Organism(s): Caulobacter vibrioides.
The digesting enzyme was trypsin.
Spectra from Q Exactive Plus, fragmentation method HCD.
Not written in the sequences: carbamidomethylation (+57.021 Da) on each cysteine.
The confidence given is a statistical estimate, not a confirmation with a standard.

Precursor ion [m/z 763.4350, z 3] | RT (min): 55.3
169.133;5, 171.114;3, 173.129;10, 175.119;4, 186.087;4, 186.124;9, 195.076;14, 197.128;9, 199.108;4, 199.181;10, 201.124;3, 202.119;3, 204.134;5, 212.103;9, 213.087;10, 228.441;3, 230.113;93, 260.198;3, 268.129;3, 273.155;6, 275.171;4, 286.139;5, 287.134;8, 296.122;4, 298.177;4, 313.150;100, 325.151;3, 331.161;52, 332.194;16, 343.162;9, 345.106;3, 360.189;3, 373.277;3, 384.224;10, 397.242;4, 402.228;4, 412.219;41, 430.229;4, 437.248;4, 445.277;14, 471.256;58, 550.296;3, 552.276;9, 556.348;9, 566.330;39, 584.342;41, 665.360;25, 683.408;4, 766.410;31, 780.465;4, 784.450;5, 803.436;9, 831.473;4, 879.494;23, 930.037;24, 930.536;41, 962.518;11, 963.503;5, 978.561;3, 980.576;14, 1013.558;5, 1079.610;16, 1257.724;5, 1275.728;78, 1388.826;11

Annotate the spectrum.
169.133	internal VP-28
171.114	internal LG
173.129	internal TV-28
186.087	internal GAG
186.124	y2-18
197.128	internal VP
199.108	internal PT
201.124	internal TV
202.119	a2
204.134	y2
212.103	b2-18
213.087	b2-17
230.113	b2
268.129	internal PTS-18
273.155	internal SGK
275.171	y3
286.139	internal PTS
298.177	internal TVP
313.150	b3-18
331.161	b3
332.194	y4
343.162	internal PTSG
397.242	internal PVTV
412.219	b4-18
430.229	b4
445.277	y5
471.256	internal PTSGK
584.342	internal PTSGKI
665.360	y7
766.410	y8
879.494	y9
930.037	y19^2
930.536	y19^2 iso1
978.561	y10
1013.558	b10
1079.610	y11
1257.724	y13-18
1275.728	y13
1388.826	y14

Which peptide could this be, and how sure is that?
TQTVPTSGKIPVTVLTGYLGAGK
Confidence in the match: almost certain
Alternatives: none in contention

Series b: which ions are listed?
b2, b3, b4 and b10.

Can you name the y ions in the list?
y2, y3, y4, y5, y7, y8, y9, y10, y11, y13, y14 and y19.

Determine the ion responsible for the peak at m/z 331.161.
The ion b3 gives the peak at m/z 331.161; it corresponds to the first 3 residues (TQT), charge 1+.